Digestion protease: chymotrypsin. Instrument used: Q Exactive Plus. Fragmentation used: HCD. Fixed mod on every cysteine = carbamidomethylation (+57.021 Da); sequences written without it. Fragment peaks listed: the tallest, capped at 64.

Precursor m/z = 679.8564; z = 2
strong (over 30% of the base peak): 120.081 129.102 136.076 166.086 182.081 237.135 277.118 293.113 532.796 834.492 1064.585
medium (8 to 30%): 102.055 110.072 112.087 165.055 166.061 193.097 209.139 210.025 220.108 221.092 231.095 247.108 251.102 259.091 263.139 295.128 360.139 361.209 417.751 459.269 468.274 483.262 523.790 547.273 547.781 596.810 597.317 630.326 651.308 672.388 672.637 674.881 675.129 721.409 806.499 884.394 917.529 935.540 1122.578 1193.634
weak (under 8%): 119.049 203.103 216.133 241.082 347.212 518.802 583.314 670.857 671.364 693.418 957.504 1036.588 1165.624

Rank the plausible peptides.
{"VHQRTVITEEF": "99%"}

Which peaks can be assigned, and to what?
imm E at 102.055, imm H at 110.072, imm R-NH3 at 112.087, imm F at 120.081, y1 at 166.086, a2 at 209.139, b2 at 237.135, internal-EE-H2O at 241.082, internal-EE at 259.091, y2-H2O at 277.118, y2 at 295.128, internal-TEE at 360.139, b6++ at 361.209, b7++ at 417.751, b8-H2O++ at 459.269, b8++ at 468.274, b9-H2O++ at 523.790, b9++ at 532.796, b10++ at 597.317, y10++ at 630.326, precursor-H2O++ at 670.857, precursor-H2O++ M+1 at 671.364, a6 at 693.418, b6 at 721.409, a7 at 806.499, b7 at 834.492, b8-H2O at 917.529, b8 at 935.540, a9 at 1036.588, b9 at 1064.585, y9 at 1122.578, b10 at 1193.634

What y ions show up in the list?
y1, y2, y9 and y10.